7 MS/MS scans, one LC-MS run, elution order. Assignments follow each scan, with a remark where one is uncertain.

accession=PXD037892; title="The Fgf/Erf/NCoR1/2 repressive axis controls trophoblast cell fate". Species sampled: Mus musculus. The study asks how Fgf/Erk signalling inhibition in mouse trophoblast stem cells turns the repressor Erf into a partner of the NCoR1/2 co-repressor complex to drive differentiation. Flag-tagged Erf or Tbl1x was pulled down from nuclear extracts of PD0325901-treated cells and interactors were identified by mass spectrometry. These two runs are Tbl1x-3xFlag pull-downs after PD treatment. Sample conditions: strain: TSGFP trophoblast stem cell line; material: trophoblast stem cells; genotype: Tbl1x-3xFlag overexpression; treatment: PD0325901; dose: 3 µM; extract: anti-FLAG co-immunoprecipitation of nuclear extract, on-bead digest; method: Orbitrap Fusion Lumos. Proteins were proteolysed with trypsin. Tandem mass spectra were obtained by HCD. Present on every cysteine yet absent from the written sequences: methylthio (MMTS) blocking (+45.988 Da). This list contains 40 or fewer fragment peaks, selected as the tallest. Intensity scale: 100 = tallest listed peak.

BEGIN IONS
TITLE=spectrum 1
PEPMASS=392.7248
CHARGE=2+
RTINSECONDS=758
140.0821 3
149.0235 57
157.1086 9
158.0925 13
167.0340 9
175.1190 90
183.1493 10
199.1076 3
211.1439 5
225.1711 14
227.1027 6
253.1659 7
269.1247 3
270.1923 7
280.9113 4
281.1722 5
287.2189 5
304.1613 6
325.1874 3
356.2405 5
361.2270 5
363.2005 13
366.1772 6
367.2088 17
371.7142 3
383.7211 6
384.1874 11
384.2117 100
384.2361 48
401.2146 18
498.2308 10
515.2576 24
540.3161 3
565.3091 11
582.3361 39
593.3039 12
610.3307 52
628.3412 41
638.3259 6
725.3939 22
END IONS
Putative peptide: RLGPEGR
Certainty: long shot
Could also be: RPVAGER [long shot]
The evidence is split between these peptides.
Annotation (top candidate):
mz,ion
175.1190,y1
515.2576,y5
628.3412,y6
270.1923,b2
610.3307,b6
157.1086,y1-H2O
158.0925,y1-NH3
498.2308,y5-NH3
253.1659,b2-NH3
593.3039,b6-NH3
582.3361,a6
383.7211,precursor-H2O^2
384.2117,precursor-NH3^2
199.1076,int(PE-CO)
227.1027,int(PE)

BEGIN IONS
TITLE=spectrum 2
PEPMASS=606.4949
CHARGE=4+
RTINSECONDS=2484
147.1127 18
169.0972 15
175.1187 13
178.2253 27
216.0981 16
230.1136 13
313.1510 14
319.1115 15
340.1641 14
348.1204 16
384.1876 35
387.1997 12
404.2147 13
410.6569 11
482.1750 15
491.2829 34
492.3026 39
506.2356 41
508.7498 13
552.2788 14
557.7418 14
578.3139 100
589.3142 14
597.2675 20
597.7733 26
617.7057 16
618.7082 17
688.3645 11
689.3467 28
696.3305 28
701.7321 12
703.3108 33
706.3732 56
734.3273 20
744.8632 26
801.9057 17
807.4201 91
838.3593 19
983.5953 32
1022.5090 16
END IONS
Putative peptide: not identified

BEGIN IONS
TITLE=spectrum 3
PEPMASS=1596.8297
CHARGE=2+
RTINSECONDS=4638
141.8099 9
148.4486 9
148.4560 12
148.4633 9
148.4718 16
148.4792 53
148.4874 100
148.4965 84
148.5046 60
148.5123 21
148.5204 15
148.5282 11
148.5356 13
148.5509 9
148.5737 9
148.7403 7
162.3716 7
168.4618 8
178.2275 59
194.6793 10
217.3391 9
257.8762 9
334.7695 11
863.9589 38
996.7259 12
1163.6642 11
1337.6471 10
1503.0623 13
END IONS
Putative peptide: no peptide assigned

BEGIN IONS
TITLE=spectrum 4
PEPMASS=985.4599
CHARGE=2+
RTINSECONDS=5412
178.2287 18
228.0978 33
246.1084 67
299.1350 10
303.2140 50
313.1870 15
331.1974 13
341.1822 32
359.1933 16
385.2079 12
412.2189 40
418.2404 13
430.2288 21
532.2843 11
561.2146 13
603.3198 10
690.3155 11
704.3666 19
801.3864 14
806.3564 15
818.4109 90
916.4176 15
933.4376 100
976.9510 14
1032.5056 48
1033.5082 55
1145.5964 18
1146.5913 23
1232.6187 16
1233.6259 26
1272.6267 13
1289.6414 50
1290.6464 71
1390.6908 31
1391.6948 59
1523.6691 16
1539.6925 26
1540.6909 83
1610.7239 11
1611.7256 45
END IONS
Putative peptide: unidentified

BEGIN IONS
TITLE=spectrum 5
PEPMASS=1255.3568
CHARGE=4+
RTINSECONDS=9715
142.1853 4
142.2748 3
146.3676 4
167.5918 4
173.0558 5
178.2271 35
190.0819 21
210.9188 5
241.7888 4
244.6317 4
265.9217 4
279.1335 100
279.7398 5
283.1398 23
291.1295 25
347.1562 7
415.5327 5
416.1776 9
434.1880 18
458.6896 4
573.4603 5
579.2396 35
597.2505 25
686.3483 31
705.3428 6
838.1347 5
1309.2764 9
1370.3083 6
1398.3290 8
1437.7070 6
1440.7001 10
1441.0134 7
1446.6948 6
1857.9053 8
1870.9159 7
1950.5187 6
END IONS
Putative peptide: no confident match

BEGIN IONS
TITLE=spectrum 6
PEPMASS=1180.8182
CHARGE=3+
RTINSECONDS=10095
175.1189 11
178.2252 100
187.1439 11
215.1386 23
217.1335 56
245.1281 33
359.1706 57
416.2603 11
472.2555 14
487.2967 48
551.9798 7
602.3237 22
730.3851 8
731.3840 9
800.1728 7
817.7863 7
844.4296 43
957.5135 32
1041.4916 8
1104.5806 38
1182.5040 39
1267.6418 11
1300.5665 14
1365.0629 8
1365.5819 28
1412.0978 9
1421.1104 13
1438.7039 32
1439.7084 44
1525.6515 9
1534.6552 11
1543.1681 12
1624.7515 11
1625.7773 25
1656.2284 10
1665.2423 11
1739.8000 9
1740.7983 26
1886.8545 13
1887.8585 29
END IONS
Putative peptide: no reliable match
Some peaks fit a peptide that may have been co-isolated: ITPFNLQEEMEEGHFDADGNYFLNQDAQIR (3+, m/z 1181.20): y1 175.1189, b2 215.1386, y3 416.2603, y4 487.2967, y5 602.3237, y6 730.3851, y7 844.4296, y8 957.5135, y9 1104.5806, y10 1267.6418, y12 1438.7039, y15 1739.8000, y16 1886.8545

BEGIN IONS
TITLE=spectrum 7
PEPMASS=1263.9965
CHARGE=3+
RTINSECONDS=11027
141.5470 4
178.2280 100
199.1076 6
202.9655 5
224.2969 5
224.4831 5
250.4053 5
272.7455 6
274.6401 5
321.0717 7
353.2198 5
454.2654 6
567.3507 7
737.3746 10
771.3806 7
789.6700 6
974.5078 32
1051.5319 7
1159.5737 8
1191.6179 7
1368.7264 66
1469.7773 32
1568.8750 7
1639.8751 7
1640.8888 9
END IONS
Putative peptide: unassigned